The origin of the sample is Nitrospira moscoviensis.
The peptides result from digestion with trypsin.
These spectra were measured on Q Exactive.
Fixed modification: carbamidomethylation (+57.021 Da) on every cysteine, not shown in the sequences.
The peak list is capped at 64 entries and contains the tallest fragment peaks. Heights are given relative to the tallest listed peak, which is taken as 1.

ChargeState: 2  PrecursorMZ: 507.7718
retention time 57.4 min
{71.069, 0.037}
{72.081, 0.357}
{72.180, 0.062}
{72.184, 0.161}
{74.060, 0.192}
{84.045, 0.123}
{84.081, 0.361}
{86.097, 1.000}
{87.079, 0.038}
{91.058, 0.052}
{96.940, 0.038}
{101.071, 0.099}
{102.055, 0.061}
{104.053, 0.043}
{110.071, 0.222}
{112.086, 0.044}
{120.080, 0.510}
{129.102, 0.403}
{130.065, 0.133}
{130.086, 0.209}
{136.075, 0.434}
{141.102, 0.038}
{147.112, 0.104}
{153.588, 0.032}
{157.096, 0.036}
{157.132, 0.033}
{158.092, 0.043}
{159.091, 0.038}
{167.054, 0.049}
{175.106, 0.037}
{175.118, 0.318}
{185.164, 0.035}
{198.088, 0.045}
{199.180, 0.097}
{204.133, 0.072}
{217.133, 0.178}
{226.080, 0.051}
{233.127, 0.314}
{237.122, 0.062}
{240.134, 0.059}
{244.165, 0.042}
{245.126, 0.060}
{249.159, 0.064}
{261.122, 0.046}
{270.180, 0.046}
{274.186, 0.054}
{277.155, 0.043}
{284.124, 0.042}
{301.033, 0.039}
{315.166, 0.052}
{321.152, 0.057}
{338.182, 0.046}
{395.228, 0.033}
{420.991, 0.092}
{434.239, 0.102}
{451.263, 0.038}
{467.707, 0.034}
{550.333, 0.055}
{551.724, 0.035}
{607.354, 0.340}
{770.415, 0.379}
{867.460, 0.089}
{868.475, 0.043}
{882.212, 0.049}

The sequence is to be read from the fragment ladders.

For precursor m/z 507.7718 and charge 2+: neutral mass 1013.529 Da.

y series, C-terminal end first, starting from the mass of water plus a proton (19.018):
y1 175.118: +156.100 = R
y2 338.182: +163.064 = Y
y3 451.263: +113.081 = L/I
y4 550.333: +99.070 = V
y5 607.354: +57.021 = G
y6 770.415: +163.061 = Y
y7 867.460: +97.045 = P
Gap from the last y ion to MH+: 147.08 = F

Sequence matched: FPYGVIYR (theoretical mass 1013.533 Da). Telling L from I takes more than these masses.

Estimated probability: 99%
Peak assignments: 175.118: y1; 338.182: y2; 451.263: y3; 550.333: y4; 607.354: y5; 770.415: y6; 867.460: y7; 434.239: y7²⁺; 245.126: b2; 158.092: y1-NH3; 321.152: y2-NH3; 217.133: a2; 129.102: internal GV-CO; 157.096: internal GV; 233.127: internal PY-CO; 249.159: internal IY-CO; 261.122: internal PY; 270.180: internal GVI; 277.155: internal IY; 72.081: Imm-V; 86.097: Imm-L/I; 112.086: Imm-R-NH3; 120.080: Imm-F; 136.075: Imm-Y